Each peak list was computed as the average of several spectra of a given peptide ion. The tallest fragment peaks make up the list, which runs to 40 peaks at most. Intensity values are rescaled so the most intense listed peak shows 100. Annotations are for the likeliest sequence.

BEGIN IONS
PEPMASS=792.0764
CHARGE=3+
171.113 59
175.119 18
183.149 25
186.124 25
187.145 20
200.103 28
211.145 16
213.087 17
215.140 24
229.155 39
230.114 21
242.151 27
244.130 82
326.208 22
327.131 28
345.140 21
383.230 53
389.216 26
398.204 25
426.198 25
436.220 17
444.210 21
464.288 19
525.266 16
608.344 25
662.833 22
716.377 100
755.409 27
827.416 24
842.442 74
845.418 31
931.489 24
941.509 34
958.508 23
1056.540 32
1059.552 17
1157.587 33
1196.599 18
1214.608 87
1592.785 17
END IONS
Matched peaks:
y7 716.38
y8 845.42
b3 327.13
y4 389.22
a4 398.20
y2-H2O 186.12
b4 426.20
y8-H2O 827.42
y9 958.51
y10 1059.55
b2 213.09
b5 525.27
Candidates, best first:
* E[Glu->pyro-Glu]TNVVLKPGM[Oxidation]TFTIEPMVNAGK	90%
Modifications: cyclisation to pyroglutamate on E1 and oxidation on M10; Chemical formula: C105H172N26O32S2; Source protein: Methionine aminopeptidase (map, P0AE18); Taxon: Escherichia coli; Residues whose order the peaks leave open: E1-T2, L6-F12, P16-V18, N19-K22

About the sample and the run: The sample originates from Escherichia coli. The peptide ions were fragmented by HCD.